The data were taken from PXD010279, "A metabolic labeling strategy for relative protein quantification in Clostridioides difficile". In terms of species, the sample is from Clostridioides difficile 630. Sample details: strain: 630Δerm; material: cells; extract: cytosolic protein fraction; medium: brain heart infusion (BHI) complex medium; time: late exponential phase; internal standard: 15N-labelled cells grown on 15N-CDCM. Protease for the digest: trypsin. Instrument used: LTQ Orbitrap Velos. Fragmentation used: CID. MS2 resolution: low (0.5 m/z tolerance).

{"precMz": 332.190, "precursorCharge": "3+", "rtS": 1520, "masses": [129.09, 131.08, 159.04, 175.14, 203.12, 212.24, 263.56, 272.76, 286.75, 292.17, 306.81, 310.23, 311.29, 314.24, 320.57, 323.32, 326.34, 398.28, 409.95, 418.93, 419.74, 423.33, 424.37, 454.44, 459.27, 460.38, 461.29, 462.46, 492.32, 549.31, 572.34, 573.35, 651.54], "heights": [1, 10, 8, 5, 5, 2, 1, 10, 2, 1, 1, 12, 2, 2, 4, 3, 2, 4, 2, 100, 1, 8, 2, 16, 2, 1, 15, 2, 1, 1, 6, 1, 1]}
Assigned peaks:
131.08  a2
159.04  b2
212.24  y3²⁺
286.75  b6²⁺
310.23  y2
418.93  y7²⁺
423.33  y3
424.37  y3 iso1
454.44  y8²⁺
459.27  b5
572.34  b6
573.35  b6 iso1
Match: SAGKDIIYK
Est. probability: 0.99
Mods: none | Molecular formula: C45H75N11O14 | Calculated mass: 993.5495 Da | Intensity explained: 72% | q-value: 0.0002 | Protein match: Transglutaminase-like domain-containing protein (CD630_30430, Q184N0) | Location: 169-177 | Taxon: Clostridioides difficile | Residues the ladder does not order: G3-D5, Y8-K9